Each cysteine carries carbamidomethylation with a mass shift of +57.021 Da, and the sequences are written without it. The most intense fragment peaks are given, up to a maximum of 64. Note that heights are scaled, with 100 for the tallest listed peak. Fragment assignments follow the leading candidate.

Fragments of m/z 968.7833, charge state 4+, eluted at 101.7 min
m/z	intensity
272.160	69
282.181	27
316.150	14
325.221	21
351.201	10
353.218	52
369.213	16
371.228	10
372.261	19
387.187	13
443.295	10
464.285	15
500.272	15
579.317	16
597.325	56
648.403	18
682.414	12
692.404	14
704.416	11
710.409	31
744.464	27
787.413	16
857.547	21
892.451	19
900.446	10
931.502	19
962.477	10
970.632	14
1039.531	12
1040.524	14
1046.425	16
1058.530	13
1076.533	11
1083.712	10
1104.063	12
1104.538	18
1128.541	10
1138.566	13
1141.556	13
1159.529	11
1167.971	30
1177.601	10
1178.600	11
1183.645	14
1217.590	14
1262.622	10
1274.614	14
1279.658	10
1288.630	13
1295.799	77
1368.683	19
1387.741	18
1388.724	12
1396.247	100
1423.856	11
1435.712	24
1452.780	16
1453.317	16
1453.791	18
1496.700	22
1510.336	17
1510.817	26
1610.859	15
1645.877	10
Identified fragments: {"y3 +PKK": 372.261, "y4 +A": 443.295, "y7 +SLT": 744.464, "y8 +I": 857.547, "y9 +L": 970.632, "y10 +L": 1083.712, "y12 +PD": 1295.799, "y12++": 648.403, "y13 +Q": 1423.856, "y27++": 1396.247, "y28++ +I": 1452.780, "y29++ +D": 1510.336, "y32++ +ASI": 1645.877, "b3 +GLT": 272.160, "b4 +V": 371.228, "y27-NH3++": 1387.741, "b4-H2O": 353.218, "b26-H2O++": 1279.658, "PIA internal": 282.181, "SID internal": 316.150, "PIAS internal": 369.213, "ASID internal": 387.187, "PIASID internal": 597.325}
ID: GLTVPIASIDIPSGWDVEKGNAGGIQPDLLISLTAPKK as its M+1 isotope
Match probability: 0.80
Runners-up: GLTVPIASIDIPSGWDVEKGN[+0.9840]AGGIQPDLLISLTAPKK - 0.10
The 1 Da shift has two readings: isotope or deamidation.
Protein: NAD(P)H-hydrate epimerase (NAXE, Q8NCW5)

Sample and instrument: The sample material stems from Homo sapiens. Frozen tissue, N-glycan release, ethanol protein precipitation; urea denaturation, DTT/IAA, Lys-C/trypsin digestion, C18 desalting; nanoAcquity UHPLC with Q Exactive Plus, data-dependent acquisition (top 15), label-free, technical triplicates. The sample: material: lung tissue; clinical group: lung adenocarcinoma tumor; method: nanoLC-MS/MS, Q Exactive Plus, data-dependent, label-free. Proteins were subjected to digestion with trypsin. Ions fragmented via HCD.